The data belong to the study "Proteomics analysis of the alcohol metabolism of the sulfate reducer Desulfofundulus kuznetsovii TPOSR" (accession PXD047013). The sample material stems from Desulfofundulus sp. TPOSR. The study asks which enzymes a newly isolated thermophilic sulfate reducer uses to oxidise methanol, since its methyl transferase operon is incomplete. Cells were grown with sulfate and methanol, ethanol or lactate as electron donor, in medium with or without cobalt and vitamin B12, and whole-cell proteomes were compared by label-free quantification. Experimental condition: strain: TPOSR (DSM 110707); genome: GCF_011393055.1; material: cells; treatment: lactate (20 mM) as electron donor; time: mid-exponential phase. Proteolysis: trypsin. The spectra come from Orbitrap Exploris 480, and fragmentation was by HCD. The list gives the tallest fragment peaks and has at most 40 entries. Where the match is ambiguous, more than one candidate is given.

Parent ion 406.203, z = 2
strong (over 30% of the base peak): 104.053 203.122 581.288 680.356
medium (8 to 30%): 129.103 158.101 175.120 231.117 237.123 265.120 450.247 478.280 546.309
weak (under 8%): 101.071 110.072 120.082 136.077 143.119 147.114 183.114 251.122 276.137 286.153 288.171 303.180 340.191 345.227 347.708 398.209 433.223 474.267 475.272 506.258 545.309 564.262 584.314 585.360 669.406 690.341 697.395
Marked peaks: 104.053 = imm(M) | 120.082 = imm(F) | 175.120 = y1 | 203.122 = a2 | 231.117 = b2 | 276.137 = FAG internal | 286.153 = y3-17 | 303.180 = y3 | 433.223 = y4-17 | 450.247 = y4 | 564.262 = y5-17 | 581.288 = y5
Peptide call: VMMFAGR - good, 90%
PTMs: none
Calculated mass: 810.3881 Da
Explained intensity: 61%
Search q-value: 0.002
Measured neutral mass: 810.391 Da
Residues the ladder does not order: V1-M2, A5-G6